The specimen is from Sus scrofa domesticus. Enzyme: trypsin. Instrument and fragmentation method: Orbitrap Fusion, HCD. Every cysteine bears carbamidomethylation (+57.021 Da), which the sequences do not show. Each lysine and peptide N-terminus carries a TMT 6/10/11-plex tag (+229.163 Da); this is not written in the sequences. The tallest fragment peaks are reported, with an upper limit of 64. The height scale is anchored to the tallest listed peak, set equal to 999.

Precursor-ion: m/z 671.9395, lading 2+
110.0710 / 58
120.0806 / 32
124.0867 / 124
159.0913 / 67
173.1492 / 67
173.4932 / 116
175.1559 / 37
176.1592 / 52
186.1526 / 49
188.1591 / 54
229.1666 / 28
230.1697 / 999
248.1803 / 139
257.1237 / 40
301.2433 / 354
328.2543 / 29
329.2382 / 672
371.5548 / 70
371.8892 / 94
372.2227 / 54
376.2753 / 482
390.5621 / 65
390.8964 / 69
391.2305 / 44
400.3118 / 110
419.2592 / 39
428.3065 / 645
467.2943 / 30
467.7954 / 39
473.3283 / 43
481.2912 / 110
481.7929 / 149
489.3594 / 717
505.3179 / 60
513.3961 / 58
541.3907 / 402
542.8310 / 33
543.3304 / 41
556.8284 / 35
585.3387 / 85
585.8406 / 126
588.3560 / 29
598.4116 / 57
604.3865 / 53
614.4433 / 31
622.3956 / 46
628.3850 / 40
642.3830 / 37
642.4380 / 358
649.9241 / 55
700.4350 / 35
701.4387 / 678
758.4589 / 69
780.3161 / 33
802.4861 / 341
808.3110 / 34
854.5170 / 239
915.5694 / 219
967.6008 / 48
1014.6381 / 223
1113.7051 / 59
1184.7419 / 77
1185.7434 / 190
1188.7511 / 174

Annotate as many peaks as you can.
376.28 is y1 +K, 489.36 is y2 +I, 604.39 is y3 +D, 701.44 is y4 +P, 802.49 is y5 +T, 915.57 is y6 +I, 1014.64 is y7 +V, 329.24 is b1 +V, 428.31 is b2 +V, 541.39 is b3 +I, 642.44 is b4 +T, 854.52 is b6 +PD, 967.60 is b7 +I, 301.24 is a1, 400.31 is a2, 513.40 is a3, 614.44 is a4, 230.17 is whole tag

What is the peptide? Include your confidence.
VVITPDIK (99%)

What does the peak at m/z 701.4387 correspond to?
What appears at m/z 701.4387 is y4, namely the last 4 residues (PDIK), charge 1+.

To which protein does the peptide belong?
Myomesin-1 (MYOM1, A0A480KXA1), residues 396 to 403; number of other genes with the same peptide: 2.

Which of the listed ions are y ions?
y1, y2, y3, y4, y5, y6 and y7.

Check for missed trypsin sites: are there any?
None were missed.